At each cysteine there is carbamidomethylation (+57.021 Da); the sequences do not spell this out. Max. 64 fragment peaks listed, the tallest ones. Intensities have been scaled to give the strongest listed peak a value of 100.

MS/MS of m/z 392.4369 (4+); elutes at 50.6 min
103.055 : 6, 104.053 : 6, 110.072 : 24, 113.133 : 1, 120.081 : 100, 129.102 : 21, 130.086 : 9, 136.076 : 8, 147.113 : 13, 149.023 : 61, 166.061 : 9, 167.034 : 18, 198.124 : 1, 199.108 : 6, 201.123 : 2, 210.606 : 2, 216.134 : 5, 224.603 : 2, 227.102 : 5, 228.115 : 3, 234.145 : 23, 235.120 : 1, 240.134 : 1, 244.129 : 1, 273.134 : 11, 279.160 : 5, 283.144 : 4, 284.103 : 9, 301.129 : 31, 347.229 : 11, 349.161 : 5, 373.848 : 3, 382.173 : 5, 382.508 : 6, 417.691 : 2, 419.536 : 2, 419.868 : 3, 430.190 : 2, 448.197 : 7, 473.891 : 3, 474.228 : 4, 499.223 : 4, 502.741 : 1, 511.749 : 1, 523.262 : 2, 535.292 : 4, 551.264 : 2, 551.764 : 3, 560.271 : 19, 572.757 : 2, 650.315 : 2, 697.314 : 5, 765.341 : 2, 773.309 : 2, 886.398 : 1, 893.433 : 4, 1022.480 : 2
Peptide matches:
1) FYHPEKDDGMLSK (confidence 95%)
Modified residues: none | Calculated mass: 1565.7184 Da | Mass error: +0.0 ppm | Protein: Complement C3 (C3, P01027) | Location: 1492-1504 | Taxon: Mus musculus | Order not shown by the fragments: G9-M10
Fragment ions: M immonium at 104.053, H immonium at 110.072, F immonium at 120.081, y1-H2O at 129.102, y1-NH3 at 130.086, Y immonium at 136.076, y1 at 147.113, internal-PE-CO at 199.108, internal-LS at 201.123, y2-H2O at 216.134, b3 2+ at 224.603, internal-PE at 227.102, y2 at 234.145, internal-HP at 235.120, internal-KD at 244.129, internal-YH-CO at 273.134, a2 at 283.144, internal-YH at 301.129, y3 at 347.229, y10 3+ at 373.848, y11 3+ at 419.536, y11 3+ 13C at 419.868, b3-H2O at 430.190, b3 at 448.197, y12 3+ at 473.891, y12 3+ 13C at 474.228, y9-H2O 2+ at 502.741, y9 2+ at 511.749, y5 at 535.292, y10-H2O 2+ at 551.264, y10-H2O 2+ 13C at 551.764, y10 2+ at 560.271, y6 at 650.315, y7 at 765.341, y8 at 893.433, y9 at 1022.480

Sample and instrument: In terms of species, the sample is from Mus musculus. Experimental condition: material: cerebrospinal fluid; time: adult. Digestion was done with trypsin. The instrument was Q Exactive, and the fragmentation method was HCD.